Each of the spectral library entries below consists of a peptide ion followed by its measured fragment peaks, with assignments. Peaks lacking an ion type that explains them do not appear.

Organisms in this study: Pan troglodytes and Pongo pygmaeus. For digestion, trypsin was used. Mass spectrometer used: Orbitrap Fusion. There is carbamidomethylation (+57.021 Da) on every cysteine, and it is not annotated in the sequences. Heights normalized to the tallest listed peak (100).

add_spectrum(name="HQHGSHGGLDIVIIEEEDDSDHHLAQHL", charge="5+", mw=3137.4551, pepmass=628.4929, x=[102.056, 110.071, 215.138, 243.134, 249.100, 266.126, 269.164, 468.251, 520.260, 684.287, 708.808, 718.410, 764.328, 773.345, 829.349, 855.475, 894.392, 950.943, 1026.455, 1057.530, 1111.545, 1139.536, 1238.593, 1287.573, 1351.703, 1674.700], abundance=[11, 21, 15, 9, 5, 12, 24, 5, 6, 11, 6, 8, 9, 11, 12, 15, 9, 6, 100, 9, 24, 60, 69, 8, 24, 16], ann=["imm E", "imm H", "internal IE-CO", "internal IE", "b2-NH3", "b2", "y2", "y4", "y9-H2O^2", "b6", "y12^2", "y6", "y13-H2O^2", "y13^2", "y14-NH3^2", "y7", "y15^2", "y16^2", "b10", "y9", "a11", "b11", "b12", "y11", "b13", "y14"])
Probability correct: 99%